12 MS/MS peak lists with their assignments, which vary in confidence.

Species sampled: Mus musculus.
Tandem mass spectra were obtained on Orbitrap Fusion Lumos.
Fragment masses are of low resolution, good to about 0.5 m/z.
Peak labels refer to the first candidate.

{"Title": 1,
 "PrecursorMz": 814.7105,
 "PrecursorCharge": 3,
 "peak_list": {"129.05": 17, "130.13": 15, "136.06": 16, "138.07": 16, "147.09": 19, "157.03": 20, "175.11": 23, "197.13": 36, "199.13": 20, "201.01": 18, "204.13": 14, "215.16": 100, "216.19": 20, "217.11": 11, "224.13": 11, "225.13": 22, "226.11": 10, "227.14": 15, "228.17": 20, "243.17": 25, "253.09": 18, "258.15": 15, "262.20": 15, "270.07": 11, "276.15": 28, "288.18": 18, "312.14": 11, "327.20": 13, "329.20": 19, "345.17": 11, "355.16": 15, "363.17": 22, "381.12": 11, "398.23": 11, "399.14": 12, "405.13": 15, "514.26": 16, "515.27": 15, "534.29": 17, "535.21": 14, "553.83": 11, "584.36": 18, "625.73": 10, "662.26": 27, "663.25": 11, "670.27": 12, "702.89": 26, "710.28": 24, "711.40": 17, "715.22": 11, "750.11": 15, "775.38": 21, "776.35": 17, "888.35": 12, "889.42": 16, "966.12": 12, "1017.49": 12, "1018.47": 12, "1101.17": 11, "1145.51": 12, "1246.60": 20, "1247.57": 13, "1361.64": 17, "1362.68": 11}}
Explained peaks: none
Candidate: unassigned

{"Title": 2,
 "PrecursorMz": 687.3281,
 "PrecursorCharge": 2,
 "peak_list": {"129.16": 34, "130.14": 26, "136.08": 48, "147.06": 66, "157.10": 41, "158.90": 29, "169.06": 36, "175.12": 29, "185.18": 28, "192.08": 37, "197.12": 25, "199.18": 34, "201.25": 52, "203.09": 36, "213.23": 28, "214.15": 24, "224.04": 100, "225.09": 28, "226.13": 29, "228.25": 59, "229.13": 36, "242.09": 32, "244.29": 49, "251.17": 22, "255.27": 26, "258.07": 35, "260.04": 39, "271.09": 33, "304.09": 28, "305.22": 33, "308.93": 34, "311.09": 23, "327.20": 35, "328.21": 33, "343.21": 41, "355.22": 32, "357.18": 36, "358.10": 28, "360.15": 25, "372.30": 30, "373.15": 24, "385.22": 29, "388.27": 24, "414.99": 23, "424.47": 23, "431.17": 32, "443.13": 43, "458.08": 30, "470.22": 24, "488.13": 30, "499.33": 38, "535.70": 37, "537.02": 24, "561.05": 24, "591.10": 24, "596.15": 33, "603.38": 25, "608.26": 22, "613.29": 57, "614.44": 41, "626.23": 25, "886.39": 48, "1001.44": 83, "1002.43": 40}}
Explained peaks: none
Candidate: none found

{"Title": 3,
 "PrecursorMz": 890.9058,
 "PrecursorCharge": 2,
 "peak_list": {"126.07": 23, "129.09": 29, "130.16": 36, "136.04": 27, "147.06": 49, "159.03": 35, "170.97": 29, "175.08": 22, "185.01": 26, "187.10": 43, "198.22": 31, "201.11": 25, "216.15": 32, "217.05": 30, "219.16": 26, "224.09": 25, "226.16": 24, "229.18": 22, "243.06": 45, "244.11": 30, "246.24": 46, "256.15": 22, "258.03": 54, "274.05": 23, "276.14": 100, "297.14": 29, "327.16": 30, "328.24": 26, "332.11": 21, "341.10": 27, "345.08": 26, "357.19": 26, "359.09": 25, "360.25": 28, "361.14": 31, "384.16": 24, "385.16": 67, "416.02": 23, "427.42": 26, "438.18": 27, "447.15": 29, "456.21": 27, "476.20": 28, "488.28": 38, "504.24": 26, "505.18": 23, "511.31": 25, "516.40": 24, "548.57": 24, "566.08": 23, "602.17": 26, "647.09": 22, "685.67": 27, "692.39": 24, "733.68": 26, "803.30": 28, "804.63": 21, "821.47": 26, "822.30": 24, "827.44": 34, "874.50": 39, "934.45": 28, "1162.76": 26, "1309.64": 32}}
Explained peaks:
- y1-H2O, 129.09
- y1, 147.06
- y2-H2O, 243.06
- b2-H2O, 258.03
- b2, 276.14
- y3-NH3, 357.19
- y4, 488.28
- b4-H2O, 504.24
- b5-NH3, 602.17
- a6, 692.39
- b7-H2O, 803.30
- b7, 821.47
- b8-H2O, 874.50
- y10, 1162.76
- b12-H3PO4, 1309.64
Candidate: QFM[+15.9949]VPTTASS[+79.9663]FNLNK
Chance of being right: 45%
Alternatives: QFM[+15.9949]VPTTAS[+79.9663]SFNLNK (35%); QFM[+15.9949]VPT[+79.9663]TASSFNLNK (5%)

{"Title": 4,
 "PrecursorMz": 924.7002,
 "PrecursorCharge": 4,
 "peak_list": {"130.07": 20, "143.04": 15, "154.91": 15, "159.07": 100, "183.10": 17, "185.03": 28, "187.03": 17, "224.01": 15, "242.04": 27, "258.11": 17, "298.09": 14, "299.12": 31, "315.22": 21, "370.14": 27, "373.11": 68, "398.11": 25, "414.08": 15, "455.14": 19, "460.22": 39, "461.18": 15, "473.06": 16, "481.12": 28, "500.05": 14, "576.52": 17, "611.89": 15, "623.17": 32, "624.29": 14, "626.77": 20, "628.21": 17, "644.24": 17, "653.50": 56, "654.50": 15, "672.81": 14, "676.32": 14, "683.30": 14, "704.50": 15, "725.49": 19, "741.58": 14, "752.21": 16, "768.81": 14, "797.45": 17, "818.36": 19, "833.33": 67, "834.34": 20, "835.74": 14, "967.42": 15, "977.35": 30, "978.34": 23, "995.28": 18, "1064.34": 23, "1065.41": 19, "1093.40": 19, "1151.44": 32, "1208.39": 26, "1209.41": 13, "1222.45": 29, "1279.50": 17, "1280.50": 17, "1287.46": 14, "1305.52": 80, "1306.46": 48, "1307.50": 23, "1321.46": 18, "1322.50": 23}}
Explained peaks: none
Candidate: unidentified

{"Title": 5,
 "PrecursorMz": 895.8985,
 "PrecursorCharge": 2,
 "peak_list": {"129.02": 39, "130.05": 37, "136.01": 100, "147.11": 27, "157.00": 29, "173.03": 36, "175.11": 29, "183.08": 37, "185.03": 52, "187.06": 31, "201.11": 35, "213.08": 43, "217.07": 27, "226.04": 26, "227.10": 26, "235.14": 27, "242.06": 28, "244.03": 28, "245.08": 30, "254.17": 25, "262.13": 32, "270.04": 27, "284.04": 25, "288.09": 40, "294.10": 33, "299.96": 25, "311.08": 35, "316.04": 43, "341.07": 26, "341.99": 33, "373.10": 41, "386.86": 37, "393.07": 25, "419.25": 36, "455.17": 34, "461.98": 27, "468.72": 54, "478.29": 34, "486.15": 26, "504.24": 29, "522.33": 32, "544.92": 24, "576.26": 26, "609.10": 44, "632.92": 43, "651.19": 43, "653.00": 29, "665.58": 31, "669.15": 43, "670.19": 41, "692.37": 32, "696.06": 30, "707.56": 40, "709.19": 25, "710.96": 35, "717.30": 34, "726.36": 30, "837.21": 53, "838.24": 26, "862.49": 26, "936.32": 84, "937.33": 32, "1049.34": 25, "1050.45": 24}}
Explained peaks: none
Candidate: unknown

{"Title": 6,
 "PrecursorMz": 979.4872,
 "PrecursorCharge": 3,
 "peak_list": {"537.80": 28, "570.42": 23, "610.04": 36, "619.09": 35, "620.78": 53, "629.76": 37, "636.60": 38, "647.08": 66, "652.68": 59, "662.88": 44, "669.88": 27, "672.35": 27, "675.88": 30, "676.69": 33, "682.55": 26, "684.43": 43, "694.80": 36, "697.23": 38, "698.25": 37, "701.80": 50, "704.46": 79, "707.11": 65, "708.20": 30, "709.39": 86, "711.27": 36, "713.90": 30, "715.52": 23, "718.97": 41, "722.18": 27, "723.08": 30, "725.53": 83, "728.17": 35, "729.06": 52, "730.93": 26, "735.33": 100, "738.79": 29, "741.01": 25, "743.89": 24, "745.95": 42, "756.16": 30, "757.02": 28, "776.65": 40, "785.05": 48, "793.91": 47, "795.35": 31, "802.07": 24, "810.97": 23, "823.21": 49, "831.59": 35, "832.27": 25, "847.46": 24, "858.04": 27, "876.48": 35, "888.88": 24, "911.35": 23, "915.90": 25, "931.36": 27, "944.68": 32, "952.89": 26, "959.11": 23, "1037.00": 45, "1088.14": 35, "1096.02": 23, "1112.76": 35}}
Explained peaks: none
Candidate: unassigned

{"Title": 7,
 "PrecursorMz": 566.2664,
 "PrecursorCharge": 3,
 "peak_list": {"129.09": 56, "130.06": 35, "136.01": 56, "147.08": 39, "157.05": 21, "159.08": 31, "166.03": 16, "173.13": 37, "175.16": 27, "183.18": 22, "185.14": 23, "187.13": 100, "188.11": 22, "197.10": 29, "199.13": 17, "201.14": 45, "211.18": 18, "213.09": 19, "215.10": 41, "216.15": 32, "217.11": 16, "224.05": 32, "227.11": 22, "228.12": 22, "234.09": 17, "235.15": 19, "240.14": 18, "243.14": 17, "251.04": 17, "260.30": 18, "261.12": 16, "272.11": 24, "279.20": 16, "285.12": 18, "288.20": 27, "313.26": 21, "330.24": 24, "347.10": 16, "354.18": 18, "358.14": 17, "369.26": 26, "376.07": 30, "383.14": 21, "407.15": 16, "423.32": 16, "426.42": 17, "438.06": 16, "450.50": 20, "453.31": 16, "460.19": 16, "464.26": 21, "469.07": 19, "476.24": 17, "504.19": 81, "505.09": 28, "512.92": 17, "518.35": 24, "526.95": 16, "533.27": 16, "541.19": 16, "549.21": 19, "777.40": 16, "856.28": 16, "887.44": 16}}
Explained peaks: none
Candidate: unidentified

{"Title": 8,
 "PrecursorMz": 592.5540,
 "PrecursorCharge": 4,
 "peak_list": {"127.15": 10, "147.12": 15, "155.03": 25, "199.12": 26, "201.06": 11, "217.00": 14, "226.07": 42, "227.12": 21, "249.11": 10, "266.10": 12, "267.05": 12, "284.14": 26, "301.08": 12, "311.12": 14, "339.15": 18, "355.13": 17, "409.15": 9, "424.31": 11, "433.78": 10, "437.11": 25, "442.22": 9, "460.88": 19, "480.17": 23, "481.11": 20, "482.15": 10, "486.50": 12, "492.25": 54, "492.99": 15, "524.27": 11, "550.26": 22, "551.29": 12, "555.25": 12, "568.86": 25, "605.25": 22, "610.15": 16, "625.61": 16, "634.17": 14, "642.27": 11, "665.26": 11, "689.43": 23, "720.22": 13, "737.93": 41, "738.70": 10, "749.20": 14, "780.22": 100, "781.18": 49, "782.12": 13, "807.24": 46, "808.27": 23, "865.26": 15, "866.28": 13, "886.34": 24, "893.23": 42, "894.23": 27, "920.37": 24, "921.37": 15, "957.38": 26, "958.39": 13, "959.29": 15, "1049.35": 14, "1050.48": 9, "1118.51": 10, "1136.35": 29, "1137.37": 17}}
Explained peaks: none
Candidate: none found

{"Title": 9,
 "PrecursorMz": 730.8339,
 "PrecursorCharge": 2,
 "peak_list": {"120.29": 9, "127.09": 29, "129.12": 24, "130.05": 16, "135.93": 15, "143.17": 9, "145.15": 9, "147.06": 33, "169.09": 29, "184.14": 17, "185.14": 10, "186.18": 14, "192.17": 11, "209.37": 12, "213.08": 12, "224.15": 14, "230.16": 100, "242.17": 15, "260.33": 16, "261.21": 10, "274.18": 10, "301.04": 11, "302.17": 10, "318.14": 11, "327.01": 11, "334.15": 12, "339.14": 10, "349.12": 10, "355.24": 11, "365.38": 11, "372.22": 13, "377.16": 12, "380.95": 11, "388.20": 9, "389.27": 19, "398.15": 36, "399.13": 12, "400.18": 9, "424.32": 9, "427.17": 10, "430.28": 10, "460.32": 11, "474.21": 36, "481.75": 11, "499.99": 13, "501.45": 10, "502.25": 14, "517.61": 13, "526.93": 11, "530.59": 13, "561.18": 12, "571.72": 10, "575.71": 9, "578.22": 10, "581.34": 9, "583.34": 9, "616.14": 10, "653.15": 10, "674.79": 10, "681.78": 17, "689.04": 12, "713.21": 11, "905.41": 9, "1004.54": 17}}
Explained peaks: none
Candidate: no confident match

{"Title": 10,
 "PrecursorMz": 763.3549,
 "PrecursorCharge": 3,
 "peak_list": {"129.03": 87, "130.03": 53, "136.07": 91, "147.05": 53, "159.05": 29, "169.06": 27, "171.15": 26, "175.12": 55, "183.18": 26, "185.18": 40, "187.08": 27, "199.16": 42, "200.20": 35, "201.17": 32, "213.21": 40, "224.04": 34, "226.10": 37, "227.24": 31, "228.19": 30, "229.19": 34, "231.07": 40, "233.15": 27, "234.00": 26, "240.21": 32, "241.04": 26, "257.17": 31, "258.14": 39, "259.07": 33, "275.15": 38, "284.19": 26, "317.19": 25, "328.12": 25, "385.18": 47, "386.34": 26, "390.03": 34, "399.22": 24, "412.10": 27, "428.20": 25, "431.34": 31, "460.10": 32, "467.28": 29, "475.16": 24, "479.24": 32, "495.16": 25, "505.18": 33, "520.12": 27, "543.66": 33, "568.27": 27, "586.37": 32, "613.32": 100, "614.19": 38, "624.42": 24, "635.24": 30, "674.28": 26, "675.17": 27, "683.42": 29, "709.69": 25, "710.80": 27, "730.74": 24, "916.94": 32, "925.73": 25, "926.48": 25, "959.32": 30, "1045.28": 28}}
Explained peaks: none
Candidate: not identified

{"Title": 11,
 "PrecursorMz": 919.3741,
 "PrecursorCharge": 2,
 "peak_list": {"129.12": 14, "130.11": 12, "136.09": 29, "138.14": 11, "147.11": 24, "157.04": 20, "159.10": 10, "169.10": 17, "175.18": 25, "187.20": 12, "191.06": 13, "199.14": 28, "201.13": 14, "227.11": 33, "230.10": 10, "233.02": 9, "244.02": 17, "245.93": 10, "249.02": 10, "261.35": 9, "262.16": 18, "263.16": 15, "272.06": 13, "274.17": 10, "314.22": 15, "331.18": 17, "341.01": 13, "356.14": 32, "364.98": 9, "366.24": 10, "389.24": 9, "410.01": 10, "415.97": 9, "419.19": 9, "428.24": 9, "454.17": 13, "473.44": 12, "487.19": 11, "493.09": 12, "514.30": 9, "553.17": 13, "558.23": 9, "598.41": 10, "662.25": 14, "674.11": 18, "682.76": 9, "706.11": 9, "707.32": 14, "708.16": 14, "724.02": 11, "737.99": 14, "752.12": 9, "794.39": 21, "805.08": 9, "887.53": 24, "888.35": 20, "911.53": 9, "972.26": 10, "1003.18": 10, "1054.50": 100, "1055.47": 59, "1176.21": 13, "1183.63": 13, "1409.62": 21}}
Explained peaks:
- immonium Y, 136.09
- a2, 147.11
- b2-H2O or y1-H2O, 157.04
- y1, 175.18
- b3-H2O, 244.02
- b3, 262.16
- b4-H3PO4, 331.18
- b5-H3PO4, 428.24
- y5, 487.19
- y7, 707.32
- y8, 794.39
- y10, 1054.50
- y10+i, 1055.47
- y11, 1183.63
- y13, 1409.62
Candidate: CASS[+79.9663]PEEPYSGYAGALR
Chance of being right: 95%
Modifications: phosphorylation on S4 | Error: -2.9 ppm

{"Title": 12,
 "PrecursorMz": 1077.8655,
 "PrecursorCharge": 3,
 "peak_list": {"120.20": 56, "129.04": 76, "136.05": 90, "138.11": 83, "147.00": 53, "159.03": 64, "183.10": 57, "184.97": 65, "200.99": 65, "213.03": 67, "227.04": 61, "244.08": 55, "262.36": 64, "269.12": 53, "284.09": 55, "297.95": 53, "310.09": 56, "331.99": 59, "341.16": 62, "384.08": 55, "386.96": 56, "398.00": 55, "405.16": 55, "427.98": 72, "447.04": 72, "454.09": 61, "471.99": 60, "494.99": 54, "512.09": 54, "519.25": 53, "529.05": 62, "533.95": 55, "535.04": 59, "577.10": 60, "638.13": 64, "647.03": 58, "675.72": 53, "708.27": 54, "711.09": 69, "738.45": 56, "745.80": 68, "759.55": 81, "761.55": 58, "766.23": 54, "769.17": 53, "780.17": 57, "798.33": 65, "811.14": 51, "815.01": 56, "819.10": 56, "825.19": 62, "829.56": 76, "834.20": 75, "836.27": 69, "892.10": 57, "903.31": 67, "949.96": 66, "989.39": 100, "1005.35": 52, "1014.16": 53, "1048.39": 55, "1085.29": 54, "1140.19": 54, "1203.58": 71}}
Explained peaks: none
Candidate: unidentified